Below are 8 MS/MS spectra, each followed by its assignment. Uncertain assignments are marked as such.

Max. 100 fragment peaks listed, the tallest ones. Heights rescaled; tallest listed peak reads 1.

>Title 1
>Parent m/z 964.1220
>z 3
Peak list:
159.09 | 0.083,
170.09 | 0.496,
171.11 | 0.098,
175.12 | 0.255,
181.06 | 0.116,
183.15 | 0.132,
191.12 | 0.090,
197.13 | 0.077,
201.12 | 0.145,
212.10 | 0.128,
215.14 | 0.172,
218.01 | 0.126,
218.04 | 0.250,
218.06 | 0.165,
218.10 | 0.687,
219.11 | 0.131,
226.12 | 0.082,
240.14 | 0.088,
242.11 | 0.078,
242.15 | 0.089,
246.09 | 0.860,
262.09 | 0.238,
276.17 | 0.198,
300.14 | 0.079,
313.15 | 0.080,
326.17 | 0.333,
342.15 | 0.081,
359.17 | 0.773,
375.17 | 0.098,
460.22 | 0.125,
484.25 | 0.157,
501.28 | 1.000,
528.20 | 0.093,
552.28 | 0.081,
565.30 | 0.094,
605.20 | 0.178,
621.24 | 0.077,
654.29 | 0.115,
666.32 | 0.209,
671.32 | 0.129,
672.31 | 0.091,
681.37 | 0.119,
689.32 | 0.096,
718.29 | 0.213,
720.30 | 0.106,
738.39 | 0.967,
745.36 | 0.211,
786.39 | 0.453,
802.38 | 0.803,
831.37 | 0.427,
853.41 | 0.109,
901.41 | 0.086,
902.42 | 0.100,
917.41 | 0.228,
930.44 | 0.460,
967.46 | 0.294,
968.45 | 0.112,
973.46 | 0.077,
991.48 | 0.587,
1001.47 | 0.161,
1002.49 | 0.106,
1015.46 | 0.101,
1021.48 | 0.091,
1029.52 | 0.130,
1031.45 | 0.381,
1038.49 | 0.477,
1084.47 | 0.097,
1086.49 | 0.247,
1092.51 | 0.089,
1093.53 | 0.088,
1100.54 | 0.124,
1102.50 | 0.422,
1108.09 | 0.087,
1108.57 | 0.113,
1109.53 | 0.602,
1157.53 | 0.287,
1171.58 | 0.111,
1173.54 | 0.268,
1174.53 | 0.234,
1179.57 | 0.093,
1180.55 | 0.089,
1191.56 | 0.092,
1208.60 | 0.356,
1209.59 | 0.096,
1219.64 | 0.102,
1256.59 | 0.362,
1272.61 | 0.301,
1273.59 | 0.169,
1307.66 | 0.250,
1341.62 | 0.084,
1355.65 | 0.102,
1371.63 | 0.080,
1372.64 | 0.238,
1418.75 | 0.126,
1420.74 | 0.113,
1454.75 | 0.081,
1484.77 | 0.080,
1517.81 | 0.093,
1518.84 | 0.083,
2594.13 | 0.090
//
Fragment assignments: y1 175.12; y2 276.17; y4 501.28; y6 745.36; y7 802.38; y8 917.41; y9 1031.45; y10 1102.50; y11 1173.54; y12 1272.61; y14 1484.77; b2 246.09; b3 359.17; b4 460.22; b7 689.32; b8 786.39; y4-NH3 484.25; y6-CH4SO 681.37; y7-CH4SO 738.39; y8-CH4SO 853.41; y9-CH4SO 967.46; y10-CH4SO 1038.49; y10-H2O 1084.47; y11-CH4SO 1109.53; y12-CH4SO 1208.60; y13-CH4SO 1307.66; y17-NH3²⁺ 930.44; y20-H2O²⁺ 1092.51; b3-NH3 342.15; b7-H2O 671.32; b7-NH3 672.31; a2 218.10; VAA internal 242.15; PLD internal 326.17; PLDGC[+119.0041] internal 605.20; PLDGC[+119.0041]I internal 718.29
Candidates, best first:
#1 NMITGTAPLDGC[+119.0041]ILVVAANDGPM[+15.9949]PQTR | weak

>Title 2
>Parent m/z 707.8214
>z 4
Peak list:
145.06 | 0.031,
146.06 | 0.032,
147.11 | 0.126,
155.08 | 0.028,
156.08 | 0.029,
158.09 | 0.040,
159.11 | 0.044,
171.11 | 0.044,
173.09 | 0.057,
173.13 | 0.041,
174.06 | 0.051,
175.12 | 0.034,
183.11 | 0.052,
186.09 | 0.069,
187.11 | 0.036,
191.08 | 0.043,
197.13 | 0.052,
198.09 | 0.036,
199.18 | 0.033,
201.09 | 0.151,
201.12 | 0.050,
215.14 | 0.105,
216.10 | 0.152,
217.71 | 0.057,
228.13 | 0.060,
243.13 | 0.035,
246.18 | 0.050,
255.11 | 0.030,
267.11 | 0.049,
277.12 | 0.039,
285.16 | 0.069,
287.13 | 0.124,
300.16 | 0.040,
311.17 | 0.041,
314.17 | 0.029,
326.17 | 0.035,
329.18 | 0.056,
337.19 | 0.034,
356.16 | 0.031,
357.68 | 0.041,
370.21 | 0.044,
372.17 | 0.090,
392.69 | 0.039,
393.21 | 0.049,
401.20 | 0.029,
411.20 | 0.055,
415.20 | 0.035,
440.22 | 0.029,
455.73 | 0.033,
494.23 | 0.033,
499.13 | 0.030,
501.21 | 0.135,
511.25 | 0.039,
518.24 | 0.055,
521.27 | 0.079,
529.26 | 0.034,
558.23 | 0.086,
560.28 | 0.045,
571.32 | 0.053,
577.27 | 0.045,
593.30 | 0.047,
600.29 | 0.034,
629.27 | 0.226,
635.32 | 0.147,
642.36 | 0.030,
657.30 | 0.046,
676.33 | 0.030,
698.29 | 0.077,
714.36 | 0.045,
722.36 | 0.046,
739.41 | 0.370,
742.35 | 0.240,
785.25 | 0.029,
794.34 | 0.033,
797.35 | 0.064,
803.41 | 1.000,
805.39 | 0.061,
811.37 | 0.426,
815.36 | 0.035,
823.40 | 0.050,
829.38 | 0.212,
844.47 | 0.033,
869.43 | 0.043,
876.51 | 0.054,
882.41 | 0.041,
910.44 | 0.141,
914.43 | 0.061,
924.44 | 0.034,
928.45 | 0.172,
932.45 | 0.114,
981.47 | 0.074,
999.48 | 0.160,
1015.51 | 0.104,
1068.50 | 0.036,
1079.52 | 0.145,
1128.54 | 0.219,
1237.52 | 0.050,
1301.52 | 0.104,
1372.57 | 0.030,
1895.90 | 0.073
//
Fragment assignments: y1 147.11; y2 246.18; y3 393.21; y4 521.27; y5 635.32; y7 803.41; y8 932.45; y9 1079.52; y10 1301.52; y11 1372.57; y13²⁺ 794.34; b3 372.17; b4 501.21; b5 629.27; b6 742.35; b7 829.38; b8 928.45; b9 999.48; b10 1128.54; y5-CH4SO 571.32; y7-CH4SO 739.41; y8-H2O 914.43; b7-H2O 811.37; b8-H2O 910.44; b8-H2O²⁺ 455.73; b9-H2O 981.47; NA-CO internal 158.09; SV-CO internal 159.11; VA internal 171.11; AE-CO internal 173.09; LS-CO internal 173.13; LS-H2O internal 183.11; NA internal 186.09; SV internal 187.11; IT-H2O internal 197.13; TN-H2O internal 198.09; AE internal 201.09; LS internal 201.12; IT internal 215.14; TN internal 216.10; EI internal 243.13; HE internal 267.11; FE internal 277.12; TNA internal 287.13; VAE internal 300.16; QLS-H2O internal 311.17; AEI internal 314.17; QLS internal 329.18; PANQ internal 411.20; C[+119.0041]FE internal 499.13; PANQM[+15.9949] internal 558.23; PANQM[+15.9949]V internal 657.30
Candidates, best first:
#1 AYHEQLSVAEITNAC[+119.0041]FEPANQM[+15.9949]VK | weak

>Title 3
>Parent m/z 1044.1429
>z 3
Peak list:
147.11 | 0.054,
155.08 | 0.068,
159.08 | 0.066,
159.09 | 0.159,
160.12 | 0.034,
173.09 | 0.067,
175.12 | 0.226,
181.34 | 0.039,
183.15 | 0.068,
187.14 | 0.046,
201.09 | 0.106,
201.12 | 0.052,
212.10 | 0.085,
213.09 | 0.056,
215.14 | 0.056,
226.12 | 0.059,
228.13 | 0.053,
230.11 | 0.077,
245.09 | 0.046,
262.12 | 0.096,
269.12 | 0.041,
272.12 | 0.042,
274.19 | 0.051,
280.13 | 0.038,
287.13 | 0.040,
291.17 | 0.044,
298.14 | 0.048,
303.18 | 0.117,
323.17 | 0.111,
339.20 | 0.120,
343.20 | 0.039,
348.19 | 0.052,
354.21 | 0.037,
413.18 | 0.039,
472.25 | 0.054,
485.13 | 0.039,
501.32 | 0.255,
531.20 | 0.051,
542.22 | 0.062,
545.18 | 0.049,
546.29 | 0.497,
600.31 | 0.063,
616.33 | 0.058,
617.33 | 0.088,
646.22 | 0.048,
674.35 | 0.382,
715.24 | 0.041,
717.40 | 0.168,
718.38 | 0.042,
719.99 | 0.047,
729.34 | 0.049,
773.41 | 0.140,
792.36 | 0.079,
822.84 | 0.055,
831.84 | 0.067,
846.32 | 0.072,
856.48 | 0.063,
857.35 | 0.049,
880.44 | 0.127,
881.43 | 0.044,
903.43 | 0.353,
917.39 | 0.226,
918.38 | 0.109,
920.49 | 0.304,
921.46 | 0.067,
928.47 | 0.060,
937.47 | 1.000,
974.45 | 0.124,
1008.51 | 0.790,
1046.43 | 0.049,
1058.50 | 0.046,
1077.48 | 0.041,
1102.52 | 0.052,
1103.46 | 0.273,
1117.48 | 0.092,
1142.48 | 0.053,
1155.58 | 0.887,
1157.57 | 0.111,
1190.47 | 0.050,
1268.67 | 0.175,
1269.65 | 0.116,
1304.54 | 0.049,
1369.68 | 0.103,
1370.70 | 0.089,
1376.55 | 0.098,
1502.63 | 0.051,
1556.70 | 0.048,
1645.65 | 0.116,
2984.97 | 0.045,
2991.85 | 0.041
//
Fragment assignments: y1 175.12; y2 274.19; y4 501.32; y5 616.33; y6 717.40; y7 880.44; y8 937.47; y9 1008.51; y10 1155.58; y11 1268.67; y12 1369.68; b2 201.09; b3 298.14; b7 846.32; b9 1046.43; b10 1117.48; b3-H2O 280.13; a2 173.09; SA internal 159.08; TL-CO internal 187.14; SL internal 201.12; QT-H2O internal 212.10; TL internal 215.14; PQ internal 226.12; NL internal 228.13; QT internal 230.11; GQT-H2O internal 269.12; GQT internal 287.13; PPQ internal 323.17; PPQC[Cysteinyl] internal 545.18; imm. W 159.09
Candidates, best first:
#1 AEPPQC[Cysteinyl]TSLAWSADGQTLFAGYTDNLVR | strong
PTMs: cysteinylation on C6
Monoisotopic mass: 3129.4172 Da
Cleavages seen: 16 of 27

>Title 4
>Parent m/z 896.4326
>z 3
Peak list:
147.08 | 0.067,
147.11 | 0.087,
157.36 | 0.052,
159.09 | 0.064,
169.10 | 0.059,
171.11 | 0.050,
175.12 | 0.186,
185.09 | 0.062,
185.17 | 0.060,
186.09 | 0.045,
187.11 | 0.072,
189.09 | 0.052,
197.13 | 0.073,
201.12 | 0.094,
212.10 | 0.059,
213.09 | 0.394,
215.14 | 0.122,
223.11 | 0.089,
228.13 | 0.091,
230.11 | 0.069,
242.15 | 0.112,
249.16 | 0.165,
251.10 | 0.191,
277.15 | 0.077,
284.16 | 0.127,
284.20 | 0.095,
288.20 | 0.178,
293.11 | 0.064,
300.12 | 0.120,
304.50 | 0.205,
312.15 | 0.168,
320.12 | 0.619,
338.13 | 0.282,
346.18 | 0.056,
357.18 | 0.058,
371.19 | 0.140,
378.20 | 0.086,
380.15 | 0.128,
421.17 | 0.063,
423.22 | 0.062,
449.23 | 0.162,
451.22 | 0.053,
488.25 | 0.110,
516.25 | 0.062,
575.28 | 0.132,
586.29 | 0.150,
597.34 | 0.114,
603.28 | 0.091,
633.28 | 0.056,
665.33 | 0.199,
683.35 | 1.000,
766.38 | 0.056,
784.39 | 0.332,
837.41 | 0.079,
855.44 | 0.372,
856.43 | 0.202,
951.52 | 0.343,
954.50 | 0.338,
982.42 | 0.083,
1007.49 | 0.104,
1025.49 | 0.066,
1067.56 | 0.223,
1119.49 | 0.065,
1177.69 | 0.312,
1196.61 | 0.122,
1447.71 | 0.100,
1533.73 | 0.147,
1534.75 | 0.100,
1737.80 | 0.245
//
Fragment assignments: y1 147.11; y4 449.23; y5 586.29; y6 683.35; y7 784.39; y8 855.44; y9 954.50; y11 1196.61; y14 1533.73; b3 338.13; b4 451.22; y3-H2O²⁺ 159.09; y6-H2O 665.33; y7-H2O 766.38; y8-H2O 837.41; b3-H2O 320.12; a2 147.08; a4 423.22; VA internal 171.11; SP internal 185.09; TS internal 189.09; LT-H2O internal 197.13; PD internal 213.09; LT internal 215.14; SY-CO internal 223.11; YL-CO internal 249.16; SY internal 251.10; YL internal 277.15; LVA internal 284.20; YE internal 293.11; SPD internal 300.12; PDV internal 312.15; YLT internal 378.20; SYE internal 380.15; PDVGF internal 516.25; PDVGFS internal 603.28
Candidates, best first:
#1 SSYLTSPDVGFSSYELVATPHNTSK | strong
PTMs: none
Monoisotopic mass: 2686.2762 Da
Cleavages seen: 11 of 24

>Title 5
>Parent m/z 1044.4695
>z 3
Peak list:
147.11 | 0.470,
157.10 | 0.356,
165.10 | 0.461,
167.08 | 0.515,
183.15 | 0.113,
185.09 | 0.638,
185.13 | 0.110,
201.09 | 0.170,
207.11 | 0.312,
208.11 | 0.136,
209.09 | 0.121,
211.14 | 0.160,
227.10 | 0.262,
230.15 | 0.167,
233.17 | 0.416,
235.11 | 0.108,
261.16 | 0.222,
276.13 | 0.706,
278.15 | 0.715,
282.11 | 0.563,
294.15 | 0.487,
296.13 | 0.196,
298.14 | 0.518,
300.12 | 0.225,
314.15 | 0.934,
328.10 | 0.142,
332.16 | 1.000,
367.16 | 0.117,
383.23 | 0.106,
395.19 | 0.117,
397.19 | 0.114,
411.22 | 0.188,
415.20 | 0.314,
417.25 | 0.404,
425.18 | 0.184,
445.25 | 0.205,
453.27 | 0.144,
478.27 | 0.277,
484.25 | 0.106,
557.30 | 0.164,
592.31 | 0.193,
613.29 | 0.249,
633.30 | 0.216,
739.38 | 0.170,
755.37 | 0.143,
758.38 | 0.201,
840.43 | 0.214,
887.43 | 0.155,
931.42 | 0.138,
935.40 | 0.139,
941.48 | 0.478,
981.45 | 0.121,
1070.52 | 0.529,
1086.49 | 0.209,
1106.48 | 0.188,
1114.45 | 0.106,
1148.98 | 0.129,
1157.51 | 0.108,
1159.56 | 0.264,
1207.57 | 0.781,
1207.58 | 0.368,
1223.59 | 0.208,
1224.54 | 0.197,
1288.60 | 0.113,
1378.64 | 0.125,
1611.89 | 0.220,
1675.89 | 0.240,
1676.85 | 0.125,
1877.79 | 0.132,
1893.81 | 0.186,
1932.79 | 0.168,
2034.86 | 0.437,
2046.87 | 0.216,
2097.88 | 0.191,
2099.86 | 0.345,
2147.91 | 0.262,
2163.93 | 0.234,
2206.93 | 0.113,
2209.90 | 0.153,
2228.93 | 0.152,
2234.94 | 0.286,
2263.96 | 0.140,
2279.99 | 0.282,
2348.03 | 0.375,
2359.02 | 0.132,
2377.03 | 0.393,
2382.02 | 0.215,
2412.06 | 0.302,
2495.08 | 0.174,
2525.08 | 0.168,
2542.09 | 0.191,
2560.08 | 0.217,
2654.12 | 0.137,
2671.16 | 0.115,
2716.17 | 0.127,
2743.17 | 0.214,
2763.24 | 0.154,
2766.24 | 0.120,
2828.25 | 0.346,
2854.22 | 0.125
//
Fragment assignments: y1 147.11; y2 278.15; y4 478.27; y5 592.31; y6 739.38; y7 840.43; y8 941.48; y9 1070.52; y10 1207.58; b24 2654.12; b26 2854.22; y20-NH3 2228.93
Candidates, best first:
#1 CPEALFQPCFLGM[Oxidation]ES[Dehydrated]CGIHETTFNSIMK | very weak
#2 CPE[Dehydrated]ALFQPCFLGM[Oxidation]ESCGIHETTFNSIMK | very weak
#3 CPEALFQPCFLGM[Oxidation]E[Dehydrated]SCGIHETTFNSIMK | very weak
Positional isomers that this scan does not fully resolve.

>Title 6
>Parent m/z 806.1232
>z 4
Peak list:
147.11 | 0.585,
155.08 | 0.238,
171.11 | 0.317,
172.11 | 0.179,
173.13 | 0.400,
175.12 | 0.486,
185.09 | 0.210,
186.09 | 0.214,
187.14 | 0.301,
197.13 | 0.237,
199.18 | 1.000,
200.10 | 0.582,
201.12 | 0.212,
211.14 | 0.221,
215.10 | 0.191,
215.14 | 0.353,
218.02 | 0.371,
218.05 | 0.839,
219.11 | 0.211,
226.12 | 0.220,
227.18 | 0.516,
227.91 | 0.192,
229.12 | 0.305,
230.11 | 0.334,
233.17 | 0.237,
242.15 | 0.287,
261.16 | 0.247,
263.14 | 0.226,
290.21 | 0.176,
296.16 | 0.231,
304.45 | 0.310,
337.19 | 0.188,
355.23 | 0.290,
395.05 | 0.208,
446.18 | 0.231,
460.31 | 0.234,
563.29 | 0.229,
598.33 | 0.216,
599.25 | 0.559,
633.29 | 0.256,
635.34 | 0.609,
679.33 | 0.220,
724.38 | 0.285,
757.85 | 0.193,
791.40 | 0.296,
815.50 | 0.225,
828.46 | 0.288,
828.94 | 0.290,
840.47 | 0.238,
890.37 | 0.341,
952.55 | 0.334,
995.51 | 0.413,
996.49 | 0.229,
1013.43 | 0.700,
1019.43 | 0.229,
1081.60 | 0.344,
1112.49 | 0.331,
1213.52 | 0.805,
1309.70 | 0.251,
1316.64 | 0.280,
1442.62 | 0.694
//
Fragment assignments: y1 147.11; y5 563.29; y7 791.40; y8 1013.43; y9 1112.49; y10 1213.52; y12 1442.62; b2 186.09; b5 599.25; b7 890.37; b8 1019.43; GAA internal 200.10; IGA internal 242.15; QEST internal 446.18
Candidates, best first:
#1 GQFHEYQESTIGAAFLTQTVC[Cysteinyl]LDDTTVK | weak

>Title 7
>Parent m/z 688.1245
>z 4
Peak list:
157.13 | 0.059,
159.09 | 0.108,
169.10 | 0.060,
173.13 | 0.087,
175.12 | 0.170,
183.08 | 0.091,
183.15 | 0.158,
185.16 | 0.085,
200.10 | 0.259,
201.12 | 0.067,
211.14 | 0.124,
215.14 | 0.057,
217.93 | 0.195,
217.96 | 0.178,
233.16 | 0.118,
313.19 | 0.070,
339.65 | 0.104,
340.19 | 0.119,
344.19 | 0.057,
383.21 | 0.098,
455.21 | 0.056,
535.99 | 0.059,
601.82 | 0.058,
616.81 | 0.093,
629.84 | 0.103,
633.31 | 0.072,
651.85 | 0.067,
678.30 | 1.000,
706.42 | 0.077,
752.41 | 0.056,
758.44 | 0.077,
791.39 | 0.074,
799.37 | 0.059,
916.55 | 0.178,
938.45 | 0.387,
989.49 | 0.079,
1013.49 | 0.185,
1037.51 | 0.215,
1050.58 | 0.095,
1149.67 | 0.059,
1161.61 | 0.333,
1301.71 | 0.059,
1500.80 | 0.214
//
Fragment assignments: y1 175.12; y5 678.30; y5²⁺ 339.65; y6 791.39; y7 938.45; y8 1037.51; b2 200.10; b3 313.19; b11 1161.61; b12²⁺ 629.84; b14 1500.80; b2-NH3 183.08; PA internal 169.10; PI-CO internal 183.15; PI internal 211.14; PIE internal 340.19
Candidates, best first:
#1 AQLVVIAHDVDPIELVVFLPALC[+119.0041]R | very weak

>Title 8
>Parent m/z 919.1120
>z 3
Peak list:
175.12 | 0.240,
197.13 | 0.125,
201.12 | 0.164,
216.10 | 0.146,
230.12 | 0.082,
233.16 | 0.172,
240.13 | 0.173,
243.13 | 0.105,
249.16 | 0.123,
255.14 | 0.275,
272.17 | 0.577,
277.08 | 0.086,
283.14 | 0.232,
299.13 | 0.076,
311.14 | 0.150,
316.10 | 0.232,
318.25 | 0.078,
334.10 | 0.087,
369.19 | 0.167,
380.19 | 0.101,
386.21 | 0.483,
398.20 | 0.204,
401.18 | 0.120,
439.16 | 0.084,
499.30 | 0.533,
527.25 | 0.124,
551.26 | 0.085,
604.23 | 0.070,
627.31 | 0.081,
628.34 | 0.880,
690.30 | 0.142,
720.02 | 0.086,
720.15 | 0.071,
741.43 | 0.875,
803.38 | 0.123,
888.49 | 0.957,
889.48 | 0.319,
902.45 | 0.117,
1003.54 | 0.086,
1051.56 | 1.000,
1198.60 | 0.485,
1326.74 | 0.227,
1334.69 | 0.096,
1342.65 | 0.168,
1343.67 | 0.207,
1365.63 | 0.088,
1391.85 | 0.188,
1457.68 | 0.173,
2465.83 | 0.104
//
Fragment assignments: y1 175.12; y2 272.17; y3 386.21; y4 499.30; y5 628.34; y6 741.43; y7 888.49; y8 1051.56; y2-NH3 255.14; y3-NH3 369.19; b3-H2O 240.13; b5-H2O 398.20; TV internal 201.12; SQ internal 216.10; LE internal 243.13; FY-CO internal 283.14; FY internal 311.14
Candidates, best first:
#1 VSAGTVEYLYSQDGSFYFLELNPR | strong
PTMs: none
Monoisotopic mass: 2754.3177 Da
Cleavages seen: 8 of 23

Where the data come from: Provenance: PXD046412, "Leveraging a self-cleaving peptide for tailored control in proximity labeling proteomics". The sample comes from Homo sapiens. Proteins were subjected to digestion with trypsin. The instrument was Q Exactive HF. Note that fragments of known charge are reported as if singly charged.